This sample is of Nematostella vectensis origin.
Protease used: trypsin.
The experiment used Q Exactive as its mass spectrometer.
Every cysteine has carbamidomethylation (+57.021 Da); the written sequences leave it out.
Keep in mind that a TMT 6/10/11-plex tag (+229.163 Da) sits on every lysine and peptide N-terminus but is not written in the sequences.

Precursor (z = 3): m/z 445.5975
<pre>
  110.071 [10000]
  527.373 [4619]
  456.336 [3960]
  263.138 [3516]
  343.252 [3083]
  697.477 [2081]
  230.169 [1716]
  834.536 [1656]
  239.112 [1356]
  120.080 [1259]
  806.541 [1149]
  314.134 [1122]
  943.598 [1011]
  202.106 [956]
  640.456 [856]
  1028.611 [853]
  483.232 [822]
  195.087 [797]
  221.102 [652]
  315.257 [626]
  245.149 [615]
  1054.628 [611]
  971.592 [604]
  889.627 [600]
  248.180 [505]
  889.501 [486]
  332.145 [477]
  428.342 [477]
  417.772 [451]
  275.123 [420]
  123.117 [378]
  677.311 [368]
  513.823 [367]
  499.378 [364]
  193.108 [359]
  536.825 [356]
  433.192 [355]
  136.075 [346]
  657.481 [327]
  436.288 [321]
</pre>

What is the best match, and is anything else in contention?
LLALGHHTPF, 99%

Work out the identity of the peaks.
110.07 = imm(H); 527.37 = b3; 456.34 = b2; 263.14 = y2; 343.25 = b1; 697.48 = b5; 230.17 = cleaved tag; 834.54 = b6; 239.11 = int. HT; 120.08 = imm(F); 806.54 = a6; 943.60 = a7; 640.46 = b4; 483.23 = y4-H2O; 195.09 = int. GH; 221.10 = int. HT-H2O; 315.26 = a1; 1054.63 = b8-H2O; 971.59 = b7; 332.15 = int. GHH; 428.34 = a2; 417.77 = b6²⁺; 275.12 = int. HH; 677.31 = y6-H2O; 499.38 = a3; 536.83 = b8²⁺; 433.19 = int. GHHT

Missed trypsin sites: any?
The peptide contains none.

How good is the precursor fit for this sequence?
The mass error is -0.2 ppm, as the calculated m/z is 445.5976.

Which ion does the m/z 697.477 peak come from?
The signal at m/z 697.477 is annotated b5: the first 5 residues (LLALG), charge 1+.

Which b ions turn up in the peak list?
b1, b2, b3, b4, b5, b6, b7 and b8.